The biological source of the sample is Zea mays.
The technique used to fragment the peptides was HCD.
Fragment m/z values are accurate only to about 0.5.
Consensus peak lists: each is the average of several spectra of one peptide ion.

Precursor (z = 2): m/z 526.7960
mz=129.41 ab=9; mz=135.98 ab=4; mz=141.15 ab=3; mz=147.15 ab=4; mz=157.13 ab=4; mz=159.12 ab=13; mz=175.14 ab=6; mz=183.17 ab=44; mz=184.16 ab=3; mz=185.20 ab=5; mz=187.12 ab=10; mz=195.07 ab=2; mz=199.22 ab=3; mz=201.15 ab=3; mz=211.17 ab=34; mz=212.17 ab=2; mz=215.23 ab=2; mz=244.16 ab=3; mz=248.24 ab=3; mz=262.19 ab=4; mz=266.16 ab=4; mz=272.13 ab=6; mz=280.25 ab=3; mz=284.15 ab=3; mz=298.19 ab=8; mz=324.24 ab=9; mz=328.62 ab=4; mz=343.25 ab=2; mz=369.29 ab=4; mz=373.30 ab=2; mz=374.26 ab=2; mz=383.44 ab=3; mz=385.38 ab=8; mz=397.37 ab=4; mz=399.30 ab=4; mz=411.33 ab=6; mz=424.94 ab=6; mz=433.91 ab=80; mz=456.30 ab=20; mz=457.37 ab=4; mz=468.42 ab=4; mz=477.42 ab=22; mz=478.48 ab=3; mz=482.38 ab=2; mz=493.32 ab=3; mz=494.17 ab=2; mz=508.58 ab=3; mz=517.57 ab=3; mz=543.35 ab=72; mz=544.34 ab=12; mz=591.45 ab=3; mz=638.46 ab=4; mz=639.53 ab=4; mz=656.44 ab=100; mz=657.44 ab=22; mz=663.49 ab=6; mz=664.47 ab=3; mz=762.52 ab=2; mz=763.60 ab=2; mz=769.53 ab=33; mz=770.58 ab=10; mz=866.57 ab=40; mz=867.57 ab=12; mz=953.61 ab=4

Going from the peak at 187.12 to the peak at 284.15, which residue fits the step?
The peaks are 97.03 apart, matching proline (P) with residue mass 97.05.

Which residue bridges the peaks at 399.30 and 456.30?
A residue mass of 57.02, that of glycine (G), matches the observed gap of 57.00.

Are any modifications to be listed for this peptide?
No modification to report.

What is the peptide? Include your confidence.
VSPLLSGHSR, 99%

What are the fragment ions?
159.12	a2
175.14	y1
187.12	b2
244.16	y2-H2O
262.19	y2
266.16	b3-H2O
284.15	b3
369.29	a4
385.38	y7 2+
397.37	b4
399.30	y3
433.91	y8 2+
456.30	y4
457.37	y4 isotope
477.42	y9 2+
482.38	a5
543.35	y5
544.34	y5 isotope
638.46	y6-H2O
656.44	y6
657.44	y6 isotope
769.53	y7
770.58	y7 isotope
866.57	y8
867.57	y8 isotope
953.61	y9

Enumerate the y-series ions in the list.
y1, y2, y3, y4, y5, y6, y7, y8 and y9.